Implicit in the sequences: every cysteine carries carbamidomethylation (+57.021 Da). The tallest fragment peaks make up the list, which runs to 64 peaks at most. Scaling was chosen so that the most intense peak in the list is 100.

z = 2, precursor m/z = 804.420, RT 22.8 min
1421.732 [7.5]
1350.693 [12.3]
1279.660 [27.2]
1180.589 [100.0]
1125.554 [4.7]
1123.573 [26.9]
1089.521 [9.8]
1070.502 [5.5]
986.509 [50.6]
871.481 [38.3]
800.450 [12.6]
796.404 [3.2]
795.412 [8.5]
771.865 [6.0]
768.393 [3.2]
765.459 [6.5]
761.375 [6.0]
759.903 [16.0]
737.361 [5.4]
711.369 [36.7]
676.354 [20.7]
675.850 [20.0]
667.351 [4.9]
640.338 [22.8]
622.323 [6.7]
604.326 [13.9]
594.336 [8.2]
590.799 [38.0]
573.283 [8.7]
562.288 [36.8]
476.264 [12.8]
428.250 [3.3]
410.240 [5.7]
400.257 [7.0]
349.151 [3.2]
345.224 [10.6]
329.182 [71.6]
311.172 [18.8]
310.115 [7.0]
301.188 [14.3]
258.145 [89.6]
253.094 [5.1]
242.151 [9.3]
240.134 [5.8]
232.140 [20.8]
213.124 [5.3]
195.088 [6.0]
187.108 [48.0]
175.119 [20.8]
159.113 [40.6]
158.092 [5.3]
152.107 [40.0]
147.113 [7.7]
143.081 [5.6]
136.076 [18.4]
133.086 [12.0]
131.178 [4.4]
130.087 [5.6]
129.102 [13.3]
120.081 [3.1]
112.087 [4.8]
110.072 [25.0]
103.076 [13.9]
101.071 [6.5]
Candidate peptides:
1) SVAAVGHDAK[+68.0262]QMLGR, probability 99%
Modifications: crotonylation on K10 | Chemical formula: C68H114N22O21S | Monoisotopic mass: 1606.8250 Da | Matched intensity: 81% | Backbone bonds with an ion: 13 of 14 | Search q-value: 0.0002 | Protein: Cell shape-determining protein MreB (mreB, P0A9X4) | Position in protein: 51-65 | Residues the ladder does not order: S1-V2
Fragment assignments: 101.071 immonium Q | 110.072 immonium H | 112.087 immonium R-NH3 | 143.081 internal AA | 158.092 y1-NH3 | 159.113 a2 | 175.119 y1 | 187.108 b2 | 195.088 internal GH | 232.140 y2 | 240.134 b3-H2O | 242.151 internal VAA | 253.094 internal HD | 258.145 b3 | 301.188 a4 | 310.115 internal GHD | 311.172 b4-H2O | 329.182 b4 | 345.224 y3 | 400.257 a5 | 410.240 b5-H2O | 428.250 b5 | 476.264 y4 | 562.288 y9^2 | 590.799 y10^2 | 604.326 y5 | 640.338 y11^2 | 675.850 y12^2 | 676.354 y12^2 M+1 | 711.369 y13^2 | 737.361 b8 | 795.412 precursor-H2O^2 | 800.450 y6 | 871.481 y7 | 986.509 y8 | 1123.573 y9 | 1180.589 y10 | 1279.660 y11 | 1350.693 y12 | 1421.732 y13

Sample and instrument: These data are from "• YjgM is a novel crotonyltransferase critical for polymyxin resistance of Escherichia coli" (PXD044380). The specimen is from Escherichia coli. Sample details: material: whole-cell protein; genotype: wild type; extract: crotonyl-lysine peptide enrichment. Proteolysis was carried out with trypsin. Acquired on Q Exactive with HCD.